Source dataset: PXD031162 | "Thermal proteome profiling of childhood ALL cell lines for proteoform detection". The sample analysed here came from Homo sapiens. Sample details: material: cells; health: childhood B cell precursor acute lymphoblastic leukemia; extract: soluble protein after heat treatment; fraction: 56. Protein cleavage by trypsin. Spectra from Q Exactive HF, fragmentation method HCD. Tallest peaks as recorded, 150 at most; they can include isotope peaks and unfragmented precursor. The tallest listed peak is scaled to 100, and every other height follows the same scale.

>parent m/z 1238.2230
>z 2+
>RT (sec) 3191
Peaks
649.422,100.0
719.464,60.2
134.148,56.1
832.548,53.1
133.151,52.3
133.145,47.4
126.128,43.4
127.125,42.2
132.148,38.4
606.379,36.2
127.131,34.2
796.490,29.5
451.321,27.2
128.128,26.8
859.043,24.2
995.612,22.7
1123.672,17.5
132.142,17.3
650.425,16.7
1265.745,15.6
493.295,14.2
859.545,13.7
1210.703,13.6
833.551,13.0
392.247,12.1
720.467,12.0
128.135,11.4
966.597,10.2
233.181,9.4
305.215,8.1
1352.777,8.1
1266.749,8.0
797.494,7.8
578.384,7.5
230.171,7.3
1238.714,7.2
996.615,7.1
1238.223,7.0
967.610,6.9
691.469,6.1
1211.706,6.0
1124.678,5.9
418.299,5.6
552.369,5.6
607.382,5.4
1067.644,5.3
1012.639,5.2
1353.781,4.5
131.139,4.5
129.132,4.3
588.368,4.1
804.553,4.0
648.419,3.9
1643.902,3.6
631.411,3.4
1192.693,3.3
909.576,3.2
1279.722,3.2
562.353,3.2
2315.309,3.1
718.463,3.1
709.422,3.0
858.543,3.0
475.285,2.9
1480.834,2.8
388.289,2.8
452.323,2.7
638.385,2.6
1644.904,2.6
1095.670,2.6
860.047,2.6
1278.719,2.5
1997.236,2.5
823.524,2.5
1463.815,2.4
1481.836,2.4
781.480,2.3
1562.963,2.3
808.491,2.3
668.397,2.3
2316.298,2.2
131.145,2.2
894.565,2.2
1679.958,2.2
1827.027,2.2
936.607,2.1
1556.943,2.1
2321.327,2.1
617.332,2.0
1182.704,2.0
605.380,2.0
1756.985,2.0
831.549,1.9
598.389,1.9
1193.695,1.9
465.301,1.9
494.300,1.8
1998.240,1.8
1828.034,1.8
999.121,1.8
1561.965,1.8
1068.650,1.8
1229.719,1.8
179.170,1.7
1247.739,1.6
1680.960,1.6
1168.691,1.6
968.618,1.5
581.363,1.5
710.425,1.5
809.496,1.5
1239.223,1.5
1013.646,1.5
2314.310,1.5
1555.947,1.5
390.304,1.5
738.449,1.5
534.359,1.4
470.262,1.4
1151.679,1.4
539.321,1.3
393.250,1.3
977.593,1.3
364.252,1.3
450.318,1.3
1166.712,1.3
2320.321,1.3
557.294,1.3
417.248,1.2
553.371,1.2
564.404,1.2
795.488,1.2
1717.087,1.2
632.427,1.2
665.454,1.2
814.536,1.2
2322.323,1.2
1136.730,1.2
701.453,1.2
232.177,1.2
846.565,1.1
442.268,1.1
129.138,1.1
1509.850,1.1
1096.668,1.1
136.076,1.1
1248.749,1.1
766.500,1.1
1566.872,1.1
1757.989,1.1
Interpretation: [TMTpro]-STLLLYQSPTTGLFPTK[TMTpro]
Est. probability: 0.99
Molecular formula: C103[13C]14H189N21[15N]4O32; Cleavages seen: 16 of 16; Protein match: Phosphorylase b kinase regulatory subunit beta (PHKB, Q93100); Residues: 58-74; Protein's organism: Homo sapiens; Residues whose order the peaks leave open: none
Labelled peaks: 126.128 reporter ion, 127.125 reporter ion, 127.131 reporter ion, 128.128 reporter ion, 128.135 reporter ion, 129.132 reporter ion, 129.138 reporter ion, 131.139 reporter ion, 131.145 reporter ion, 132.142 reporter ion, 132.148 reporter ion, 133.145 reporter ion, 133.151 reporter ion, 134.148 reporter ion, 136.076 imm Y, 305.215 cleaved tag, 364.252 a1+, 392.247 b1+, 393.250 b1+ iso1, 451.321 y1+, 452.323 y1+ iso1, 465.301 a2+, 470.262 internal PTTGL, 475.285 b2-H2O+, 493.295 b2+, 494.300 b2+ iso1, 534.359 y2-H2O+, 552.369 y2+, 553.371 y2+ iso1, 578.384 a3+, 588.368 b3-H2O+, 606.379 b3+, 607.382 b3+ iso1, 617.332 internal PTTGLF, 631.411 y3-H2O+, 649.422 y3+, 650.425 y3+ iso1, 691.469 a4+, 701.453 b4-H2O+, 719.464 b4+, 720.467 b4+ iso1, 796.490 y4+, 797.494 y4+ iso1, 804.553 a5+, 814.536 b5-H2O+, 832.548 b5+, 833.551 b5+ iso1, 909.576 y5+, 966.597 y6+, 967.610 a6+, 968.618 a6+ iso1, 977.593 b6-H2O+, 995.612 b6+, 996.615 b6+ iso1, 1067.644 y7+, 1068.650 y7+ iso1, 1095.670 a7+, 1096.668 a7+ iso1, 1123.672 b7+, 1124.678 b7+ iso1, 1168.691 y8+, 1182.704 a8+, 1192.693 b8-H2O+, 1193.695 b8-H2O+ iso1, 1210.703 b8+, 1211.706 b8+ iso1, 1229.719 p-NH3++, 1238.223 p++, 1238.714 p++ iso1, 1239.223 p++ iso2, 1247.739 y9-H2O+, 1248.749 y9-H2O+ iso1, 1265.745 y9+, 1266.749 y9+ iso1, 1352.777 y10+, 1353.781 y10+ iso1, 1463.815 y11-NH3+, 1480.834 y11+, 1481.836 y11+ iso1, 1509.850 b11+, 1566.872 b12+, 1643.902 y12+, 1644.904 y12+ iso1, 1679.958 b13+, 1680.960 b13+ iso1, 1756.985 y13+, 1757.989 y13+ iso1, 1827.027 b14+, 1828.034 b14+ iso1